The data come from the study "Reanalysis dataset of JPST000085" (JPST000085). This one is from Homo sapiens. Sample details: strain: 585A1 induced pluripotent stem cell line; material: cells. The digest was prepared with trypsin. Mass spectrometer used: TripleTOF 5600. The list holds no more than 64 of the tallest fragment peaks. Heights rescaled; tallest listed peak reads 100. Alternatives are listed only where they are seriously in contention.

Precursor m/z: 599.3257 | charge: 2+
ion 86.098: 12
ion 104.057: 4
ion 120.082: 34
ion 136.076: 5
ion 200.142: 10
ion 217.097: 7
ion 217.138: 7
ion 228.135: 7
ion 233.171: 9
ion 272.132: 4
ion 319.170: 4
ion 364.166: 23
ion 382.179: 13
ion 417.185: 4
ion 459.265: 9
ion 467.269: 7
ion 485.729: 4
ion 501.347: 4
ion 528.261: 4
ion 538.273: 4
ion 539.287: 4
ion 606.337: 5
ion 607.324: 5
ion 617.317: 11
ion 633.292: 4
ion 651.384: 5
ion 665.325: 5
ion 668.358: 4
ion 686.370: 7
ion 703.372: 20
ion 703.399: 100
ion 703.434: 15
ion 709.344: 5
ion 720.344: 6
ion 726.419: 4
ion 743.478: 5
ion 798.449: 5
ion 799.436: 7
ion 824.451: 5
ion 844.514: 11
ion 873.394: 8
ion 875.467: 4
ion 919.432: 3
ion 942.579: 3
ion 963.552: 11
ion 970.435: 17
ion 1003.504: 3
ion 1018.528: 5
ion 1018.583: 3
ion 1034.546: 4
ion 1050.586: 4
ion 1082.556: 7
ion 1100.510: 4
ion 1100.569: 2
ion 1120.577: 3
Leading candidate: FSFIPFGGGLR
Assignment confidence: confident
Theoretical neutral mass: 1196.6342 Da; Mass error: +2.2 ppm; Cleavages seen: 6 of 10; Source protein: Cytochrome P450 26A1 (CYP26A1, O43174); Location: 430-440; Measured neutral mass: 1196.637 Da; Residues whose order the peaks leave open: G7-R11
Identified fragments: {"imm(L/I)": 86.098, "imm(F)": 120.082, "b2-H2O": 217.097, "int GGL": 228.135, "b3-H2O": 364.166, "b3": 382.179, "y5": 459.265, "y6": 606.337, "y7-NH3": 686.370, "y7": 703.399, "y8-NH3": 799.436, "y9": 963.552, "y10": 1050.586}